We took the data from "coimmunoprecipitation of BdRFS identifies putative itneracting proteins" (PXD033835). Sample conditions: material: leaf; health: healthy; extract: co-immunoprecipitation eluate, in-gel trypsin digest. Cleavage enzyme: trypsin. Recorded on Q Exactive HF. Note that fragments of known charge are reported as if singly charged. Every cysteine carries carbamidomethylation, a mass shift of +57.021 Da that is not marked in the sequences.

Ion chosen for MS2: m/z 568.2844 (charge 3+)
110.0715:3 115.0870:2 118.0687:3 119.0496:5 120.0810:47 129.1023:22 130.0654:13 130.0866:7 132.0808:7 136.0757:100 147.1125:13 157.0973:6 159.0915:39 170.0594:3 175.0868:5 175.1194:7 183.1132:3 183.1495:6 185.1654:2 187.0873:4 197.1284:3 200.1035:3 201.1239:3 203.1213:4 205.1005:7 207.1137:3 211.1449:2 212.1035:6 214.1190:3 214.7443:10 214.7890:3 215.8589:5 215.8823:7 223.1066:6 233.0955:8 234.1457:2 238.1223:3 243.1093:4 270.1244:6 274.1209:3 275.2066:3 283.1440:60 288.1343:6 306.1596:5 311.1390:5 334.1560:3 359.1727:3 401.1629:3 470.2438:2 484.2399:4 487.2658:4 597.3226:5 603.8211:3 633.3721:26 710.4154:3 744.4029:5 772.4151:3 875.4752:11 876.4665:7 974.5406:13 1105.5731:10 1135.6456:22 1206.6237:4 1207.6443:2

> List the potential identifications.
- YFWTMVNQPNFKK (high)

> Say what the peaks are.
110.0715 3 ?
115.0870 2 ?
118.0687 3 ?
119.0496 5 ?
120.0810 47 imm(F)
129.1023 22 y1-H2O
130.0654 13 ?
130.0866 7 y1-NH3
132.0808 7 ?
136.0757 100 imm(Y)
147.1125 13 y1
157.0973 6 ?
159.0915 39 imm(W)
170.0594 3 ?
175.0868 5 ?
175.1194 7 ?
183.1132 3 ?
183.1495 6 ?
185.1654 2 ?
187.0873 4 ?
197.1284 3 ?
200.1035 3 ?
201.1239 3 ?
203.1213 4 ?
205.1005 7 int TM-CO
207.1137 3 ?
211.1449 2 ?
212.1035 6 int PN
214.1190 3 int VN
214.7443 10 ?
214.7890 3 ?
215.8589 5 ?
215.8823 7 ?
223.1066 6 ?
233.0955 8 int TM
234.1457 2 ?
238.1223 3 ?
243.1093 4 int NQ
270.1244 6 int WT-H2O
274.1209 3 ?
275.2066 3 y2
283.1440 60 a2
288.1343 6 int WT
306.1596 5 int FW-CO
311.1390 5 b2
334.1560 3 int FW
359.1727 3 int PNF
401.1629 3 ?
470.2438 2 ?
484.2399 4 ?
487.2658 4 int PNFK
597.3226 5 ?
603.8211 3 y10++
633.3721 26 y5
710.4154 3 ?
744.4029 5 y6-NH3
772.4151 3 ?
875.4752 11 y7
876.4665 7 ?
974.5406 13 y8
1105.5731 10 y9
1135.6456 22 ?
1206.6237 4 y10
1207.6443 2 ?

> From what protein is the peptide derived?
Elongation factor 1-gamma 2 (LOC100832936, I1GXU5), residues 189 to 201.

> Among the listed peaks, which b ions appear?
b2.

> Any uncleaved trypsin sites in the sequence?
No cut occurred after K12, so the count is 1.

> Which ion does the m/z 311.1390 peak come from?
m/z: 311.1390 | Ion: b2 | Description: the first 2 residues (YF), charge 1+